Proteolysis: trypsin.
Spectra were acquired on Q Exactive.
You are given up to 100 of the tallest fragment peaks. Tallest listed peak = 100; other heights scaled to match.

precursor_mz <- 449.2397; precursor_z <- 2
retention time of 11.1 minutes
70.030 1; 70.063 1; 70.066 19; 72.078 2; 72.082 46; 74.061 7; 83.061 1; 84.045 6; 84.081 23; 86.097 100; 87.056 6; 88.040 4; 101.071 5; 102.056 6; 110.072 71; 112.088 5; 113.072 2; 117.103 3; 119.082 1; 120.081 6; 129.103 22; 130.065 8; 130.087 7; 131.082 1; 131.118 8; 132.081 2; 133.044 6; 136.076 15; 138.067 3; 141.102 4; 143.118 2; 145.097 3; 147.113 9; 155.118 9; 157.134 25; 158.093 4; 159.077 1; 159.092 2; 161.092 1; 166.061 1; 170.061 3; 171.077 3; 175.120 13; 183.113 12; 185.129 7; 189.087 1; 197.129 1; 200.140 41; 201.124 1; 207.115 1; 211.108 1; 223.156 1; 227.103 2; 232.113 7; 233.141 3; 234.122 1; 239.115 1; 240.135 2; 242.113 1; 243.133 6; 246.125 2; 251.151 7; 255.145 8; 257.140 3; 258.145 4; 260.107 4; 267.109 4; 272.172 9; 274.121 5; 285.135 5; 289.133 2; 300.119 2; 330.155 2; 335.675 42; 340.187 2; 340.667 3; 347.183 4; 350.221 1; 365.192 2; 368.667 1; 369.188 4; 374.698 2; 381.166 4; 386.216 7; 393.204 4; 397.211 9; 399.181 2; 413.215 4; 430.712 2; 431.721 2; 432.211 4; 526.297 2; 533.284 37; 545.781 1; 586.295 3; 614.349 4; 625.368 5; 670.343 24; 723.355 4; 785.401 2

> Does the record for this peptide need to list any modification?
No modification to report.

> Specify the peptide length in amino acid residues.
7 residues in total.

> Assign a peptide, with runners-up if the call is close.
NIHFNPR, 99%

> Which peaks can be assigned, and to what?
175.12,y1
272.17,y2
386.22,y3
533.28,y4
670.34,y5
335.68,y5++
365.19,b3
723.36,b6
158.09,y1-NH3
255.15,y2-NH3
369.19,y3-NH3
211.11,b2-NH3
347.18,b3-H2O
87.06,a1
200.14,a2
223.16,int. IH-CO
251.15,int. IH
257.14,int. HF-CO
285.14,int. HF
399.18,int. HFN
70.07,immonium P
86.10,immonium L/I
110.07,immonium H
112.09,immonium R-NH3
120.08,immonium F

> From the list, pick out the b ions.
b3 and b6.

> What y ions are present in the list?
y1, y2, y3, y4 and y5.

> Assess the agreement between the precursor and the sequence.
We calculate m/z 449.2381, so the error is +3.5 ppm.

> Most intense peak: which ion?
The m/z 86.097 peak is immonium L/I, meaning the immonium ion of leucine or isoleucine.